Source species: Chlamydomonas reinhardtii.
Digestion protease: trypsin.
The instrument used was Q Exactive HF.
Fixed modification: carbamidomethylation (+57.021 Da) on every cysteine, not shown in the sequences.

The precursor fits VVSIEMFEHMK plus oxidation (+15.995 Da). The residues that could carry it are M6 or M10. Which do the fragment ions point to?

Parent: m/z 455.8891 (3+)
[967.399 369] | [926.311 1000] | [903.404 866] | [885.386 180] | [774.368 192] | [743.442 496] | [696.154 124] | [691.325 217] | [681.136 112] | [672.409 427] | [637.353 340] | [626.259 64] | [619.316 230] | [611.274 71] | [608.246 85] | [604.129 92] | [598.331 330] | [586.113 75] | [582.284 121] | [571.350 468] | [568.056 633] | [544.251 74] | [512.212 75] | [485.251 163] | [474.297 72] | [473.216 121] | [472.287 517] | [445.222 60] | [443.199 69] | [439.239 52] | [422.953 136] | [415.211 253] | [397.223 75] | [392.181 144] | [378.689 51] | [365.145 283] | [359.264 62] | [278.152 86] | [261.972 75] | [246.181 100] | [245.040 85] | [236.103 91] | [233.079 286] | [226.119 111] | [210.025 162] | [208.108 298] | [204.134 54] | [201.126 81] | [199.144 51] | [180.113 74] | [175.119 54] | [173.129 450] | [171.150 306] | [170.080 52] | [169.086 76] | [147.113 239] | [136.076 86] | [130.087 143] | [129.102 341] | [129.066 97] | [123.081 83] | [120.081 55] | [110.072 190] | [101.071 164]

It is on M6, making the peptide VVSIEM[+15.9949]FEHMK. What is seen for y3(2+) at 208.108, y3 at 415.211 and y5 at 691.325 fits M6 and does not fit M10.

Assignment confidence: 0.99
Matched peaks: 110.072: Imm-H; 120.081: Imm-F; 129.102: y1-H2O; 130.087: y1-NH3; 147.113: y1; 171.150: a2; 199.144: b2; 208.108: y3(2+); 278.152: y2; 415.211: y3; 544.251: y4; 691.325: y5; 903.404: y7-CH4SO; 967.399: y7